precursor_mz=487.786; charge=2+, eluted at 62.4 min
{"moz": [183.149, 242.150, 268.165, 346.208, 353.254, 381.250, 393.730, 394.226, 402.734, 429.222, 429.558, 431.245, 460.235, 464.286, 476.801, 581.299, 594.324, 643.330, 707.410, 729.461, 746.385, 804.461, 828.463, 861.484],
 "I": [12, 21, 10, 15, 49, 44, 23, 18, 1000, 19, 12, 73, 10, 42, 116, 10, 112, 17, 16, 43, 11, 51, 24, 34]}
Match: LGPITFAQK (near certain)
PTMs: none
Molecular formula: C46H75N11O12
Calculated mass: 973.5597 Da
Matched intensity: 84%
Neutral mass: 973.557 Da
Residues the ladder does not order: T5-F6, A7-Q8
Peaks accounted for:
b3 268.165
y3 346.208
a4 353.254
b4 381.250
y7-H2O(2+) 393.730
y7(2+) 402.734
y8(2+) 431.245
b5-H2O 464.286
y5 594.324
y6 707.410
y7 804.461
b8 828.463
y8 861.484

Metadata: Protease: trypsin. Note that the data were acquired on LTQ Orbitrap Velos with CID fragmentation.